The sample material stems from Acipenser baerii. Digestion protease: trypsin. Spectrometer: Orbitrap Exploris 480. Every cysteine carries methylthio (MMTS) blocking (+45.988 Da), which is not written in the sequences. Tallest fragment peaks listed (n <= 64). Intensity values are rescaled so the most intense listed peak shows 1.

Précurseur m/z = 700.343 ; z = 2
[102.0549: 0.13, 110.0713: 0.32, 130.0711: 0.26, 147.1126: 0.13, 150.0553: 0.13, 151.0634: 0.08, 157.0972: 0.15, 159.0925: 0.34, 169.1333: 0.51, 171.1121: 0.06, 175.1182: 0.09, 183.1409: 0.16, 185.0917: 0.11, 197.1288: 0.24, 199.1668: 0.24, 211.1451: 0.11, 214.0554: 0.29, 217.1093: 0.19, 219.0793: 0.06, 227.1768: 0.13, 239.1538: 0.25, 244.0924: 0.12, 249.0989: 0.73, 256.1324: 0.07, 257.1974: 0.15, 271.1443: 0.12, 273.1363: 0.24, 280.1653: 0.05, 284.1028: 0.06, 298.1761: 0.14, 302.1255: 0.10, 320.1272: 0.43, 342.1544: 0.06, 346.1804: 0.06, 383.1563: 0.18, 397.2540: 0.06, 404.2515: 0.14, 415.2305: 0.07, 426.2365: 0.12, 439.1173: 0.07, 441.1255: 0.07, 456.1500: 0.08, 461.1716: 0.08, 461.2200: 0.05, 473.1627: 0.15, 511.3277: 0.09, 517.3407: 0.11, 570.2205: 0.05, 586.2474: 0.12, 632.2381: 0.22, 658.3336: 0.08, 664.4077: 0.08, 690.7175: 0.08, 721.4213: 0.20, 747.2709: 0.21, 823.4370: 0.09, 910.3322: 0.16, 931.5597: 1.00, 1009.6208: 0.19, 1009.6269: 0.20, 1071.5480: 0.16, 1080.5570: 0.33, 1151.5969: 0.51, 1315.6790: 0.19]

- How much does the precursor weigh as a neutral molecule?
  1398.671 Da, where the mass equals 2 times (m/z − 1.00728).

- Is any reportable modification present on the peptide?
  Yes; oxidation on M2.

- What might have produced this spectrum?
  TM[+15.9949]ACPLGFLTGVK
How sure: high, 99%
Could also be: none close

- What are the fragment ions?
  147.1126: y1, 404.2515: y4, 517.3407: y5, 664.4077: y6, 721.4213: y7, 931.5597: y9, 1080.5570: y10, 1151.5969: y11, 320.1272: b3, 185.0917: b2-CH4SO, 415.2305: internal-PLGF